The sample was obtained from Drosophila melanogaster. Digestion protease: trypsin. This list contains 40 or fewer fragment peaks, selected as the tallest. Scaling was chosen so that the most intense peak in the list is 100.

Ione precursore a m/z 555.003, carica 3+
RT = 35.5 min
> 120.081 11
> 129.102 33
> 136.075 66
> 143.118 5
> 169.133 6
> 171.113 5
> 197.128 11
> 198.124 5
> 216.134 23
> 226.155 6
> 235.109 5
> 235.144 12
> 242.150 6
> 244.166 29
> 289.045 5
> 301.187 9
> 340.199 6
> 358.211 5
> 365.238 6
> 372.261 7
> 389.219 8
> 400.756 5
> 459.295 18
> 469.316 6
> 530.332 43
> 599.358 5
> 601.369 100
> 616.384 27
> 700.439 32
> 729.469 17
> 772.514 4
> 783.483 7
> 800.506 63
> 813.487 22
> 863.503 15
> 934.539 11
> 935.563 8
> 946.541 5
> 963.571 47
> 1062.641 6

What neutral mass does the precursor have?
The neutral mass is 1661.987 Da, from (m/z − 1.00728) × 3.

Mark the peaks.
y2+ +PK at 244.17, y3+ +K at 372.26, y4+ +S at 459.30, y5+ +A at 530.33, y6+ +A at 601.37, y6++ at 301.19, y7+ +V at 700.44, y8+ +Y at 863.50, y9+ +A at 934.54, b4+ at 469.32, b5+ +F at 616.38, b6+ +L at 729.47, b6++ at 365.24, b7+ +A at 800.51, b7++ at 400.76, b8+ +Y at 963.57, b9+ +V at 1062.64, y1-H2O+ at 129.10, b4-H2O++ at 226.16, b5-NH3+ at 599.36, b7-NH3+ at 783.48, b8-NH3+ at 946.54, a7+ at 772.51, int VA-CO at 143.12, int VA at 171.11, int SK-H2O at 198.12, int SK at 216.13, int AY at 235.11, int IQ at 242.15, int AASK at 358.21, int IQF at 389.22, immonium F at 120.08, immonium Y at 136.08

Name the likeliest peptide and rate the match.
KVIQFLAYVAASKPK (99%)

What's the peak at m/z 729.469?
m/z 729.469 = b6+; the first 6 residues (KVIQFL), charge 1+.

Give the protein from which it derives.
Myosin heavy chain, non-muscle (zip, Q99323), residues 237 to 251; it is shared, with other genes numbering 2.

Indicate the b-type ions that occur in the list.
b4, b5, b6, b7, b8 and b9.

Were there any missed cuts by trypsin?
Missed cleavages: 1; C-terminal to K1.